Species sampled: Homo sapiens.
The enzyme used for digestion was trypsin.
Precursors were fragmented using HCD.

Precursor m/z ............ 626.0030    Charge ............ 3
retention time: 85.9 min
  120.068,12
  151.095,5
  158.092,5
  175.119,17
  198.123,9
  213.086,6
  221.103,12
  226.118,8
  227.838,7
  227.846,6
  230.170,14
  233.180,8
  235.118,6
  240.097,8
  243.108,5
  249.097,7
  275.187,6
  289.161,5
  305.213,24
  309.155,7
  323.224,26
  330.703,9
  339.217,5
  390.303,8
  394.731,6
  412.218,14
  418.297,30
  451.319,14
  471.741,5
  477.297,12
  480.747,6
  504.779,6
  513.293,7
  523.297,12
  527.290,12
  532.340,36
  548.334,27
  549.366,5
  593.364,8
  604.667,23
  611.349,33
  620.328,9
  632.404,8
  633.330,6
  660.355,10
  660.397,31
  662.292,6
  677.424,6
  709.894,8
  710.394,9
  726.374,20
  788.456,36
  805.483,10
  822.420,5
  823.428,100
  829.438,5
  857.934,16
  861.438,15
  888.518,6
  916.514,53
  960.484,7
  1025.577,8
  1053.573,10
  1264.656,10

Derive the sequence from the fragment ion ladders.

Precursor m/z 626.0030, charge 3+, neutral mass 1874.987 Da.

The y-ion series, read from the C-terminus, with a start of 19.018 (water plus a proton):
y1 451.319: +432.301 = K(+304.21)
y2 611.349: +160.030 = C(+57.02)
y3 726.374: +115.025 = D
y4 823.428: +97.054 = P
y5 960.484: +137.056 = H
Last y ion to whole peptide (MH+): 915.51 = a stretch of undetermined residues

b ladder from the N-terminus, baseline proton = 1.007:
b1 418.297: +417.290 = L/I with the terminal +304.21
b2 532.340: +114.043 = N
b3 660.397: +128.057 = Q
b4 788.456: +128.059 = Q
b5 916.514: +128.058 = Q
b6 1053.573: +137.059 = H

(+304.21)-LNQQQHPDC(+57.02)K(+304.21) matches; calculated mass 1874.992 Da. These steps cannot tell L from I.

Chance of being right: 99%
Fragment assignments:
  823.428 y4
  916.514 b5
  788.456 b4
  532.340 b2
  611.349 y2
  660.397 b3
  418.297 b1
  305.213 cleaved tag
  726.374 y3
  451.319 y1
  412.218 y4(2+)
  527.290 b6(2+)
  1053.573 b6
  620.328 precursor-NH3(3+)
  632.404 a3
  390.303 a1
  1025.577 a6
  960.484 y5
  888.518 a5
  213.086 internal PD
  633.330 b8(2+)
  235.118 internal HP
  480.747 y5(2+)
  243.108 internal NQ
  471.741 y5-H2O(2+)